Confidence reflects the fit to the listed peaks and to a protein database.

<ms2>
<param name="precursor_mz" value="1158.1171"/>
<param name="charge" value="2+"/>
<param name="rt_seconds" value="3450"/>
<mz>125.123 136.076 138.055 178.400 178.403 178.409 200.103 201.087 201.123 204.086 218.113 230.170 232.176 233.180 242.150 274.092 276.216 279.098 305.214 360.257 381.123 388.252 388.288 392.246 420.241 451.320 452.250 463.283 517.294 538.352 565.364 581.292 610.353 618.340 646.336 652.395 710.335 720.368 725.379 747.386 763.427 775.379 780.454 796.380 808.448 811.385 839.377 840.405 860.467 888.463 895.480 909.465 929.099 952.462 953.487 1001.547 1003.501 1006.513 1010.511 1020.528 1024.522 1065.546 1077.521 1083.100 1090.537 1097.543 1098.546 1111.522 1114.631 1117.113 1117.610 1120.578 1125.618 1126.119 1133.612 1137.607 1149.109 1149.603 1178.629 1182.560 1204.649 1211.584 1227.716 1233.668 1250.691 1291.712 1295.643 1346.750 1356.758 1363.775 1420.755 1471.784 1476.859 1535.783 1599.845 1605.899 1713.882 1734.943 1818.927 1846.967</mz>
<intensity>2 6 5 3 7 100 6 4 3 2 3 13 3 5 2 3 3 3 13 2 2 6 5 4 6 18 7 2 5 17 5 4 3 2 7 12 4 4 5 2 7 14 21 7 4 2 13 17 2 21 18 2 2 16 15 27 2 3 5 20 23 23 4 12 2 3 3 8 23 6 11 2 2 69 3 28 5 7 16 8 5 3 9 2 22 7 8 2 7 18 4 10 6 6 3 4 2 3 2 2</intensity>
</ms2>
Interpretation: [TMTpro]-M[Oxidation]EEEILLLEDQNSK[TMTpro] (99%)
Modifications: a TMTpro tag on the N-terminus, oxidation on M1 and a TMTpro tag on K14
Molecular formula: C87[13C]14H169N19[15N]4O35S
Explained intensity: 58%
Bond coverage: 13 of 13
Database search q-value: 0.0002
Taxon: Homo sapiens
Order not fixed by the main ion series: none
Fragment assignments: 451.320 (y1); 538.352 (y2); 652.395 (y3); 780.454 (y4); 895.480 (y5); 1024.522 (y6); 1137.607 (y7); 1250.691 (y8); 1363.775 (y9); 1476.859 (y10); 1605.899 (y11); 1734.943 (y12); 452.250 (b1); 581.292 (b2); 710.335 (b3); 839.377 (b4); 952.462 (b5); 1065.546 (b6); 1178.629 (b7); 1291.712 (b8); 1420.755 (b9); 1535.783 (b10); 763.427 (y4-NH3); 1006.513 (y6-H2O); 1120.578 (y7-NH3); 1233.668 (y8-NH3); 1346.750 (y9-NH3); 1846.967 (y13-NH3); 517.294 (b2-CH4SO); 646.336 (b3-CH4SO); 775.379 (b4-CH4SO); 888.463 (b5-CH4SO); 1001.547 (b6-CH4SO); 1114.631 (b7-CH4SO); 1227.716 (b8-CH4SO); 1356.758 (b9-CH4SO); 1471.784 (b10-CH4SO); 1599.845 (b11-CH4SO); 1713.882 (b12-CH4SO); 811.385 (a4); 1126.119 (p-CH4SO++); 1149.109 (p-H2O++); 1149.603 (p-NH3++); 305.214 (intact tag)

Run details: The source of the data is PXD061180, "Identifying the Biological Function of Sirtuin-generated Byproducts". Organism of origin: Homo sapiens. Conditions of this sample: strain: HCT116; material: cell lysate; extract: soluble fraction after 48-58 °C heat gradient; multiplexed treatments: water control, O-acetyl-ADP-ribose, ADP-ribose, nicotinamide, NAD, AMP (1 mM each). Protein cleavage by trypsin. Spectra were acquired by HCD fragmentation; the instrument was Orbitrap Fusion Lumos.